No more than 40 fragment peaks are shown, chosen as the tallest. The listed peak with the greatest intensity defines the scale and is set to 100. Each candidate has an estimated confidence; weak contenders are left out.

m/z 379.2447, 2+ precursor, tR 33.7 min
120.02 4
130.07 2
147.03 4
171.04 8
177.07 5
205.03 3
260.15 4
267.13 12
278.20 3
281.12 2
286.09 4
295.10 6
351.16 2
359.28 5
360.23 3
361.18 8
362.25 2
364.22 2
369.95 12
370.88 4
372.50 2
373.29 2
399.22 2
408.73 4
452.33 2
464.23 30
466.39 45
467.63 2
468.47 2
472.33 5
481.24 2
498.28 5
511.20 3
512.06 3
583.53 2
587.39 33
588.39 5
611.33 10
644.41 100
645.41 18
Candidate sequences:
  IGDLVIK (prob. 99%)
Modified residues: none | Chemical formula: C35H64N8O10 | Calculated mass: 756.4745 Da | Precursor mass error: +0.4 ppm | Backbone bonds with an ion: 6 of 6 | Precursor neutral mass: 756.475 Da
Annotated peaks:
* 147.03 = y(1)
* 171.04 = b(2)
* 260.15 = y(2)
* 286.09 = b(3)
* 359.28 = y(3)
* 369.95 = prec-H2O²⁺
* 399.22 = b(4)
* 472.33 = y(4)
* 498.28 = b(5)
* 587.39 = y(5)
* 588.39 = y(5) isotope
* 611.33 = b(6)
* 644.41 = y(6)
* 645.41 = y(6) isotope

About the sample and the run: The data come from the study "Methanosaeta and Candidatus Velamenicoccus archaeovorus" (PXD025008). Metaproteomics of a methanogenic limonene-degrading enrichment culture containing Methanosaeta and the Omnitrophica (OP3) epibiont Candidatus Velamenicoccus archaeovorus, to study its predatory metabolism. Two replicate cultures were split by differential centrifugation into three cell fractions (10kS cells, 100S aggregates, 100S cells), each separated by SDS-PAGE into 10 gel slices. Conditions of this sample: run type: fraction series; organism: Methanosaeta and Candidatus Velamenicoccus archaeovorus (enrichment culture); material: cells; medium: methanogenic medium with limonene as carbon source; extract: 10 000 S pellet (10kS cells); fraction: gel slice 02. The digesting enzyme was trypsin. The spectra come from LTQ Orbitrap Velos, and fragmentation was by CID. Fragment masses are of low resolution, good to about 0.5 m/z.